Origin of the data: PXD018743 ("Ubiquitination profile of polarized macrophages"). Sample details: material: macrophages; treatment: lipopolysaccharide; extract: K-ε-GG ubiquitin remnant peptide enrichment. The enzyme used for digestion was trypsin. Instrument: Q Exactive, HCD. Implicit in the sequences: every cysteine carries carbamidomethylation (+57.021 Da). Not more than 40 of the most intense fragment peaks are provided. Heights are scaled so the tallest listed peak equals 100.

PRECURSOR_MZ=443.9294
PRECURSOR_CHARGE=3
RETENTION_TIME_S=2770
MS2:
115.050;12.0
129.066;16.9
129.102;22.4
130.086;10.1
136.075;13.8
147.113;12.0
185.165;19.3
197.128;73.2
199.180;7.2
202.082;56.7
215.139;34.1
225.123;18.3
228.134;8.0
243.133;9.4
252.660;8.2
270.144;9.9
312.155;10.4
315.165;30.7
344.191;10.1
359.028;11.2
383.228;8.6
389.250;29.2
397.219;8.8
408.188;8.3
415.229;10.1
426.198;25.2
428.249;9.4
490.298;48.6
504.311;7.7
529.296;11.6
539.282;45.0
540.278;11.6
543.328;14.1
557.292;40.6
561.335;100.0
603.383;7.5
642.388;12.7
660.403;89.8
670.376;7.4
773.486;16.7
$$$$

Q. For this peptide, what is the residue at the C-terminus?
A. Lysine, K.

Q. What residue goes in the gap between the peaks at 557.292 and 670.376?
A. The observed gap, 113.084, agrees with the residue mass of leucine or isoleucine (L/I), 113.084.

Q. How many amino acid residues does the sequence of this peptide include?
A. Number of residues: 11.

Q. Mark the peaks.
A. {"y1 +K": 147.113, "y2 +K[+114.0429]": 389.250, "y3 +T": 490.298, "y4 +A": 561.335, "y5 +V": 660.403, "y6 +L": 773.486, "b2 +EI": 243.133, "b5 +SNL": 557.292, "b6 +L": 670.376, "y1-H2O": 129.102, "y1-NH3": 130.086, "y4-H2O": 543.328, "y5-H2O": 642.388, "b2-H2O": 225.123, "b3-H2O": 312.155, "b4-H2O": 426.198, "b5-H2O": 539.282, "a2": 215.139, "a5": 529.296, "int. SN": 202.082, "int. NL": 228.134, "int. ISN": 315.165, "int. TK[+114.0429]": 344.191, "int. ATK[+114.0429]-H2O": 397.219, "int. ATK[+114.0429]": 415.229, "int. ISNL": 428.249}

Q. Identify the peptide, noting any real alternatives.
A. EISNLLVATK[+114.0429]K - 99%

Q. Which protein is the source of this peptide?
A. Tyrosine-protein kinase JAK1 (Jak1, P52332), residues 549 to 559.

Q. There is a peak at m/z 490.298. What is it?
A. At m/z 490.298 the ion is y3, which denotes the last 3 residues (TKK), charge 1+.

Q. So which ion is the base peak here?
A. The ion y4 gives the peak at m/z 561.335; it corresponds to the last 4 residues (ATKK), charge 1+.

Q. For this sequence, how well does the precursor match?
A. The calculated value is m/z 443.9294, and the resulting error is 0.0 ppm.